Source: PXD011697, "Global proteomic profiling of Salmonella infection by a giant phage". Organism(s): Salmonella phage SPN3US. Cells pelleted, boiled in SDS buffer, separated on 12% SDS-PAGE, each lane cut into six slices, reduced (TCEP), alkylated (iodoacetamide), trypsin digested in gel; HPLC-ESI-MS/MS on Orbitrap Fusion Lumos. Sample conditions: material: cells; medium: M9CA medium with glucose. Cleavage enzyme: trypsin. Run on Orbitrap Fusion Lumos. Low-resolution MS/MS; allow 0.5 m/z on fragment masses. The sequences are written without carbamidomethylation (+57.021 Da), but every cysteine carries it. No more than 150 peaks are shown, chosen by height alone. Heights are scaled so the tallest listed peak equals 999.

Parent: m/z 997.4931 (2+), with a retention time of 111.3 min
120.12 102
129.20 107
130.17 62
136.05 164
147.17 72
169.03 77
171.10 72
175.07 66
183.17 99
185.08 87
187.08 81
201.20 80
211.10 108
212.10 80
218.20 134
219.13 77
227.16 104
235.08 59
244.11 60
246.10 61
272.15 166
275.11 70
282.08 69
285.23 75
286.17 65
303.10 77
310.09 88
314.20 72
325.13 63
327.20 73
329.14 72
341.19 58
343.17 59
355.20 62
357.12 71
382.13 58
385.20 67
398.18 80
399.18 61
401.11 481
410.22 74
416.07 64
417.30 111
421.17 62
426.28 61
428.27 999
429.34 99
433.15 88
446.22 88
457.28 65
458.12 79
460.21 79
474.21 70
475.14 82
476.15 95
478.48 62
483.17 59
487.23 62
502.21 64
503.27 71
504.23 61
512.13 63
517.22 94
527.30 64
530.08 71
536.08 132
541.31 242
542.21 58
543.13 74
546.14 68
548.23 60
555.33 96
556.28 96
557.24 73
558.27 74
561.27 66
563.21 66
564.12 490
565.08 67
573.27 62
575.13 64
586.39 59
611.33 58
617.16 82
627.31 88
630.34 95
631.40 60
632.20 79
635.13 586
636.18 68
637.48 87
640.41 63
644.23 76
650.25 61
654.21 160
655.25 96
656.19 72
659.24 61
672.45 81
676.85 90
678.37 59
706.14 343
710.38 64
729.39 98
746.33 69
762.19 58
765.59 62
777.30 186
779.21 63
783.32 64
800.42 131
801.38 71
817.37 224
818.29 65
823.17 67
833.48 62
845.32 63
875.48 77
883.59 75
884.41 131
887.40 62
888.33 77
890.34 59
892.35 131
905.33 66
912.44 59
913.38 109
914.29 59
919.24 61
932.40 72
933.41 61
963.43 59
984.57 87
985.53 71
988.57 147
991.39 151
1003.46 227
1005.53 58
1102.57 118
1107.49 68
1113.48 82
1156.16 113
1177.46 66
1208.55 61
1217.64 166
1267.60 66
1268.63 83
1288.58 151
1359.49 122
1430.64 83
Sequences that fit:
  [-17.0265]-QCEYAAADVWYLLPIAK, confident, 99%
Theoretical neutral mass: 1992.9655 Da | Explained intensity: 44% | Bond coverage: 14 of 16 | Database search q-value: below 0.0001 | Neutral mass: 1992.972 Da | Residues whose order the peaks leave open: Q1-C2, P14-I15
Assignments: 147.17 [y(1)]; 218.20 [y(2)]; 428.27 [y(4)]; 541.31 [y(5)]; 654.21 [y(6)]; 817.37 [y(7)]; 1003.46 [y(8)]; 1102.57 [y(9)]; 1217.64 [y(10)]; 1288.58 [y(11)]; 1359.49 [y(12)]; 1430.64 [y(13)]; 272.15 [b(2)]; 401.11 [b(3)]; 564.12 [b(4)]; 635.13 [b(5)]; 706.14 [b(6)]; 777.30 [b(7)]; 892.35 [b(8)]; 991.39 [b(9)]; 1177.46 [b(10)]; 314.20 [y(3)-NH3]; 410.22 [y(4)-H2O]; 800.42 [y(7)-NH3]; 546.14 [b(4)-H2O]; 617.16 [b(5)-H2O]; 244.11 [a(2)]; 536.08 [a(4)]; 988.57 [p-H2O(2+)]; 136.05 [imm(Y)]; 429.34 [y(4) iso1]; 542.21 [y(5) iso1]; 565.08 [b(4) iso1]; 636.18 [b(5) iso1]; 801.38 [y(7)-NH3 iso1]; 818.29 [y(7) iso1]